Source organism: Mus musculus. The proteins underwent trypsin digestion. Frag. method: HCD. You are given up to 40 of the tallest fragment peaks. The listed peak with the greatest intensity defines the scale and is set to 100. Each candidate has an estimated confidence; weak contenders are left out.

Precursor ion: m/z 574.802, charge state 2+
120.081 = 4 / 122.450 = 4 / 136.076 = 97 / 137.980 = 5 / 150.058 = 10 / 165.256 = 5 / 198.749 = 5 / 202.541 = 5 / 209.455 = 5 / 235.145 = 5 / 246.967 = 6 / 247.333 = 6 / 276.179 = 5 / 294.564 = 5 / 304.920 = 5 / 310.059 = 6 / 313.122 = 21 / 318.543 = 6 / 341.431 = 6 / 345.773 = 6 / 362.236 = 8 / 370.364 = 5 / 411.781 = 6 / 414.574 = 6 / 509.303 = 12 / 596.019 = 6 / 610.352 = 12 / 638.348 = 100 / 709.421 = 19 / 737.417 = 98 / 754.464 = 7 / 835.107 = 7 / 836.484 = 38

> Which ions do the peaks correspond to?
y1 +M at 150.058, y2 +Y at 313.122, b1 +[TMTpro]-G at 362.236, b2 +F at 509.303, b3 +E at 638.348, b4 +V at 737.417, b5 +V at 836.484, a3 at 610.352, a4 at 709.421, imm F at 120.081, imm Y at 136.076

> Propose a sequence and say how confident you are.
[TMTpro]-GFEVVYM [near certain]

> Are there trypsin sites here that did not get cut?
No, none.

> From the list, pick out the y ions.
y1 and y2.